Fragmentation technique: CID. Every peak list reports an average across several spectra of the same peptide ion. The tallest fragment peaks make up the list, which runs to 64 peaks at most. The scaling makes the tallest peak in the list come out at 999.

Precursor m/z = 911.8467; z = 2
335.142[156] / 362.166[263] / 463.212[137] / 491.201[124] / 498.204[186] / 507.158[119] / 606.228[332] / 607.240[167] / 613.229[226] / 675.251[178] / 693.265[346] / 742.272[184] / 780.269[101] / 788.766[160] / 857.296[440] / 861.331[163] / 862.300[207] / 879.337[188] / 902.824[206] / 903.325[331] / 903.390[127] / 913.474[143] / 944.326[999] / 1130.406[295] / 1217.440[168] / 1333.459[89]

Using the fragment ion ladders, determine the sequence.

In neutral form, the 2+ precursor at m/z 911.8467 has a mass of 1821.679 Da.

Series: y; read from: C-terminus; start: water plus a proton (19.018):
y? 335.142: +316.124 = a stretch that the mass alone does not identify
y? 498.204: +163.062 = Y
y? 613.229: +115.025 = D
y? 742.272: +129.043 = E
y? 857.296: +115.024 = D
y? 944.326: +87.030 = S
y? 1130.406: +186.080 = W
y? 1217.440: +87.034 = S
MH+ - last y ion: 605.25 = a stretch that the mass alone does not identify

Series: b; read from: N-terminus; start: a proton (1.007):
b? 362.166: +361.159 = a stretch that the mass alone does not identify
b? 491.201: +129.035 = E
b? 606.228: +115.027 = D
b? 693.265: +87.037 = S
b? 879.337: +186.072 = W

What the steps support is {361.159}EDSWSDEDY{316.124}; they leave the rest open.

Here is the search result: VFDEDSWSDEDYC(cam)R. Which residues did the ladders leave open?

361.159 = VFD (calculated 361.164)
316.124 = C(cam)R (calculated 316.132)
Total: 1821.679 Da calculated, 1821.679 Da from the precursor.

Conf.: confident, 99%
Fragment matches:
m/z 335.142: y2
m/z 362.166: b3
m/z 463.212: a4
m/z 491.201: b4
m/z 498.204: y3
m/z 507.158: int FDED
m/z 606.228: b5
m/z 607.240: b5 M+1
m/z 613.229: y4
m/z 675.251: b6-H2O
m/z 693.265: b6
m/z 742.272: y5
m/z 788.766: y12++
m/z 857.296: y6
m/z 861.331: b7-H2O
m/z 862.300: y13++
m/z 879.337: b7
m/z 902.824: parent-H2O++
m/z 903.325: parent-NH3++
m/z 944.326: y7
m/z 1130.406: y8
m/z 1217.440: y9